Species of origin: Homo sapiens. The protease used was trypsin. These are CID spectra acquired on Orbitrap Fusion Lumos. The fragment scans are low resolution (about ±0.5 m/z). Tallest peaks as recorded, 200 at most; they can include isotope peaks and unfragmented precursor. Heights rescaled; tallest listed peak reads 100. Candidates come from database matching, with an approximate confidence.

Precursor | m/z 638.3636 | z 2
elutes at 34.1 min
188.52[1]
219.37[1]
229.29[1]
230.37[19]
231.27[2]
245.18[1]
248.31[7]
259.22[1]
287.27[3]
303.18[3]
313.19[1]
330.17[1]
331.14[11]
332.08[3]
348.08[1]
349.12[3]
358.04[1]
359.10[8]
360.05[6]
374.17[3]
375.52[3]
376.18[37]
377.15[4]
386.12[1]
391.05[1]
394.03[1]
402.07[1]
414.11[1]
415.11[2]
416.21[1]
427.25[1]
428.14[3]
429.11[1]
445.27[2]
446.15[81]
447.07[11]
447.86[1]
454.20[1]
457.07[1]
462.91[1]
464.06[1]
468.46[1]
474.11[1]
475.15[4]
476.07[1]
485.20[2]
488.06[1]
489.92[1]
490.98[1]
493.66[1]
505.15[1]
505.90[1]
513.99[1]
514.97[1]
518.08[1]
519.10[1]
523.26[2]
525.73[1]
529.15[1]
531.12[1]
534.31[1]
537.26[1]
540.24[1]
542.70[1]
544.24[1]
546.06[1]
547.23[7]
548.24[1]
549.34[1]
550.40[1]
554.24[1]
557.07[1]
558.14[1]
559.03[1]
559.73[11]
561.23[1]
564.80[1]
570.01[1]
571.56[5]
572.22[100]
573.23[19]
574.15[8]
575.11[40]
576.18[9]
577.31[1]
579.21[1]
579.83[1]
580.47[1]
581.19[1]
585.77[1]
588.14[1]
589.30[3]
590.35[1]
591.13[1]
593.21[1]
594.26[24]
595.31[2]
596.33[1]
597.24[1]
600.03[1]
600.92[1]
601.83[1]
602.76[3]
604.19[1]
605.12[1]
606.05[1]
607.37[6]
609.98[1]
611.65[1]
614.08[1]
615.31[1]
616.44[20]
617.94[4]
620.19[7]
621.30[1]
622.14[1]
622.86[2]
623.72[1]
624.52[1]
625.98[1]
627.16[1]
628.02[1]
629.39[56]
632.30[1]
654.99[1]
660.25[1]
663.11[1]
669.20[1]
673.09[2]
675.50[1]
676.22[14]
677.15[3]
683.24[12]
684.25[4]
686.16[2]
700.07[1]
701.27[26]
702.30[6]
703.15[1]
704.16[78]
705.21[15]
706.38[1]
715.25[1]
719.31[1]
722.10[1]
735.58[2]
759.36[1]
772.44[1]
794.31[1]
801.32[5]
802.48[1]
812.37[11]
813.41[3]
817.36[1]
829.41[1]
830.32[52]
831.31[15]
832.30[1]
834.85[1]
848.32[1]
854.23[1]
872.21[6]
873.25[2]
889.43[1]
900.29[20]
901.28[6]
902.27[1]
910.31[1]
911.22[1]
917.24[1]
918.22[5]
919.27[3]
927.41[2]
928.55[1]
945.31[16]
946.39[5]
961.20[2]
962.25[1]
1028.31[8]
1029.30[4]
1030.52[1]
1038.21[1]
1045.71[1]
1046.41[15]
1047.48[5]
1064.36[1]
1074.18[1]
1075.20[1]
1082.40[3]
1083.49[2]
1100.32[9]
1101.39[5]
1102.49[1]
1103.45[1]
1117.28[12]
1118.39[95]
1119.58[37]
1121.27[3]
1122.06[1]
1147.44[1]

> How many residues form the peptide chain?
Length: 7 residues.

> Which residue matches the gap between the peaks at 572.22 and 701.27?
For a gap of 129.05, the match is glutamate (E), with residue mass 129.04.

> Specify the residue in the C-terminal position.
Residue: lysine (K).

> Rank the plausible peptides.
{"(tmt)-TDEEPVK(tmt)": "99%"}

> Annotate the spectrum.
y1 (376.18); y2 (475.15); y3 (572.22); y4 (701.27); y5 (830.32); y6 (945.31); b1 (331.14); b2 (446.15); b3 (575.11); b4 (704.16); b5 (801.32); b6 (900.29); y1-NH3 (359.10); y4-H2O (683.24); y5-H2O (812.37); b2-H2O (428.14); b4-H2O (686.16); a1 (303.18); a3 (547.23); a4 (676.22); precursor-H2O++ (629.39); y1 isotope (377.15); b2-H2O isotope (429.11); b2 isotope (447.07); y2 isotope (476.07); y3 isotope (573.23); b3 isotope (576.18); y4 isotope (702.30); b4 isotope (705.21); b5 isotope (802.48); y5-H2O isotope (813.41); y5 isotope (831.31); b6 isotope (901.28); y6 isotope (946.39)

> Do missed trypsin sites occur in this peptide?
No.